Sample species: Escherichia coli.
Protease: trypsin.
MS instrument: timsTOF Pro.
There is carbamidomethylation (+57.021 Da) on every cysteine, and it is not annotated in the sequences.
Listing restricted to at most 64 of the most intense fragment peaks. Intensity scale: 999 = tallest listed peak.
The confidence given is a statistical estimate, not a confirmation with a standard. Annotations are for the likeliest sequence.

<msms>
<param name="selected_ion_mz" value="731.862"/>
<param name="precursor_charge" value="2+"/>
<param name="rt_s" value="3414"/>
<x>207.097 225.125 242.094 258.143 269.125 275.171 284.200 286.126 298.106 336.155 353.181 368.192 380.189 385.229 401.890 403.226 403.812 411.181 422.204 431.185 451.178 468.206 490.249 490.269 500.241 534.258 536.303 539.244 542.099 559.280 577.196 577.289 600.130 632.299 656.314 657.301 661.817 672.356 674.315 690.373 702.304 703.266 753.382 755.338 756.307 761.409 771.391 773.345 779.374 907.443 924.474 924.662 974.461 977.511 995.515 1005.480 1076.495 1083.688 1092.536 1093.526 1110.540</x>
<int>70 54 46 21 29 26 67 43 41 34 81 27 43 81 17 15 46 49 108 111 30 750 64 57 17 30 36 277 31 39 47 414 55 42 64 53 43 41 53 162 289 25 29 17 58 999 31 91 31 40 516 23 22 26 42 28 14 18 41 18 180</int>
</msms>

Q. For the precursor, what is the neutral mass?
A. 1461.709 Da [(m/z − 1.00728) × 2].

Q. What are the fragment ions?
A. b2 225.13 | y2-NH3 258.14 | y2 275.17 | b3-NH3 336.16 | b3 353.18 | y3 403.23 | int(SSQQ) 431.19 | b4-NH3 451.18 | b4 468.21 | y4 490.27 | b5 539.24 | y5-H2O 559.28 | y5 577.29 | y6-H2O 672.36 | a6 674.32 | y6 690.37 | b6 702.30 | b7-H2O 755.34 | b7-NH3 756.31 | y7 761.41 | b7 773.35 | y8-NH3 907.44 | y8 924.47 | y9-H2O 977.51 | y9 995.52 | y10-H2O 1092.54 | y10-NH3 1093.53 | y10 1110.54

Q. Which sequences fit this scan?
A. (-17.03)-QLQDAYALSSQQK
Confidence: firm